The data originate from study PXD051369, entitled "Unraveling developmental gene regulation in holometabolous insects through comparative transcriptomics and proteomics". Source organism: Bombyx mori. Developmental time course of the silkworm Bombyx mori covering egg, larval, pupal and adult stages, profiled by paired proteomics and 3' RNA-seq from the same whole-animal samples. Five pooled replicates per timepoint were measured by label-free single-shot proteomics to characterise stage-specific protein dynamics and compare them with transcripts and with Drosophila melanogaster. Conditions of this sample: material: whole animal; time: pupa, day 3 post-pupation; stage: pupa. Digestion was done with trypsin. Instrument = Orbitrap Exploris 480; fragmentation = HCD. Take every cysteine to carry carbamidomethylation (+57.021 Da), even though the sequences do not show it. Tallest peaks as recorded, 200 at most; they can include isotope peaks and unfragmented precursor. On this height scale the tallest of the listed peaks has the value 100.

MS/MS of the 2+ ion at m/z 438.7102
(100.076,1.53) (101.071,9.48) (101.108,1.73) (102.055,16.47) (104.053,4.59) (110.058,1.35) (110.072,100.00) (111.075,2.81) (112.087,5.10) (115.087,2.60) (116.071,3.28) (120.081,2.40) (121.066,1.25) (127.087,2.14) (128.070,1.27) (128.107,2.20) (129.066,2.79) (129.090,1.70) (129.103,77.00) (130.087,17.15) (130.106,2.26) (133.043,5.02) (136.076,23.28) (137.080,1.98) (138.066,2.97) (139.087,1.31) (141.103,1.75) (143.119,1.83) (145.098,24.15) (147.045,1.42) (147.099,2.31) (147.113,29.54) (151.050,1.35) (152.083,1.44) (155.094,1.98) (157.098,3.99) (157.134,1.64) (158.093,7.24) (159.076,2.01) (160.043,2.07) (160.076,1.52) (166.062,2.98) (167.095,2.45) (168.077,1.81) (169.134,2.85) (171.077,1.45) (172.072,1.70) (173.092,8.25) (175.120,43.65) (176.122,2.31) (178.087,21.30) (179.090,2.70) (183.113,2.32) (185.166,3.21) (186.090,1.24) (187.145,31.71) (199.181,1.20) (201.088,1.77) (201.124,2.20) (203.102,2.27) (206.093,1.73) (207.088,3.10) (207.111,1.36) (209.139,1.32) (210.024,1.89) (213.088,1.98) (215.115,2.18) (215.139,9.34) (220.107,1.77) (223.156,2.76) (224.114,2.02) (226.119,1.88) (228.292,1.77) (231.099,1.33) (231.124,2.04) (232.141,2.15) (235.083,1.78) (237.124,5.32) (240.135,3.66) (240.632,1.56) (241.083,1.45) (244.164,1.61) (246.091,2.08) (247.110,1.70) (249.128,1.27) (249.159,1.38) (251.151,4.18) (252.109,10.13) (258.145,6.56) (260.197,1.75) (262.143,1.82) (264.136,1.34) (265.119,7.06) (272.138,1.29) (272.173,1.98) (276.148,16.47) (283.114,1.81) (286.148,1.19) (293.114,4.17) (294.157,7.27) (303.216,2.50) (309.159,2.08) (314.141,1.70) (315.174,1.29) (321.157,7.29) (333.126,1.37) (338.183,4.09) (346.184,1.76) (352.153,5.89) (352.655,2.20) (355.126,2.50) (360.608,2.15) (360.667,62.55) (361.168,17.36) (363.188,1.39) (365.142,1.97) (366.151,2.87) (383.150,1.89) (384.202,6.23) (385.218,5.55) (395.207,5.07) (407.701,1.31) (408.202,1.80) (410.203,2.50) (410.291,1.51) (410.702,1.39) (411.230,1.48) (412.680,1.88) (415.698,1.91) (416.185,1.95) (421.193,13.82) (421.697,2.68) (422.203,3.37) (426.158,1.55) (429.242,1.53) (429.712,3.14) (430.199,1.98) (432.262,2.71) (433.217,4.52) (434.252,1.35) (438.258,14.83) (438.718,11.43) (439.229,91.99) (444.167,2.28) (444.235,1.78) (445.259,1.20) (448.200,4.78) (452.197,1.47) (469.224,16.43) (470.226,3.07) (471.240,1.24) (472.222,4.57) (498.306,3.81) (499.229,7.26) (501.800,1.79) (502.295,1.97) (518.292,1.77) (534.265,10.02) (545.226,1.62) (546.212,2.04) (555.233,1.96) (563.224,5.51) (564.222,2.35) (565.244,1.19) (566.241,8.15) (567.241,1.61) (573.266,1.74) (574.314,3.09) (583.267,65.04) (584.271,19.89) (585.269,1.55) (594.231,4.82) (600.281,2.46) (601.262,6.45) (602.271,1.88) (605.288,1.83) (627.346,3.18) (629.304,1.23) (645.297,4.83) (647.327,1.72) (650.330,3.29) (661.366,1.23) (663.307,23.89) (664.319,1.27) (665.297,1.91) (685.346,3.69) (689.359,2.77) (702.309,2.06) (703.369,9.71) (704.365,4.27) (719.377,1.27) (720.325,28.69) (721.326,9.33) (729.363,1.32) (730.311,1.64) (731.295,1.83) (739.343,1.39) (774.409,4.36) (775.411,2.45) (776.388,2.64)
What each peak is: 175.120: y1+ +R; 338.183: y2+ +Y; 469.224: y3+ +M; 583.267: y4+ +N; 720.325: y5+ +H; 360.667: y5++; 410.203: y6++ +V; 157.098: b2+ +GV; 294.157: b3+ +H; 408.202: b4+ +N; 702.309: b6+ +MY; 158.093: y1-NH3+; 321.157: y2-NH3+; 452.197: y3-NH3+; 566.241: y4-NH3+; 352.153: y5-NH3++; 139.087: b2-H2O+; 276.148: b3-H2O+; 129.103: a2+; 430.199: prec-NH3++; 224.114: internal HN-CO; 246.091: internal NM; 252.109: internal HN; 383.150: internal HNM; 546.212: internal HNMY; 104.053: M immonium; 110.072: H immonium; 112.087: R-NH3 immonium; 136.076: Y immonium; 111.075: H immonium 13C; 130.106: a2+ 13C; 137.080: Y immonium 13C; 176.122: y1+ 13C; 352.655: y5-NH3++ 13C; 361.168: y5++ 13C; 410.702: y6++ 13C; 470.226: y3+ 13C; 567.241: y4-NH3+ 13C; 584.271: y4+ 13C; 585.269: y4+ 13C2; 721.326: y5+ 13C
Best match: GVHNMYR
Probability: 99%
Formula: C37H57N13O10S
Monoisotopic mass: 875.4072 Da
Mass error: -1.5 ppm
Intensity explained: 46%
Bonds covered: 6 of 6
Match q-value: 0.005
Peptide ends: one end was not made by the enzyme
Residues the ladder does not order: none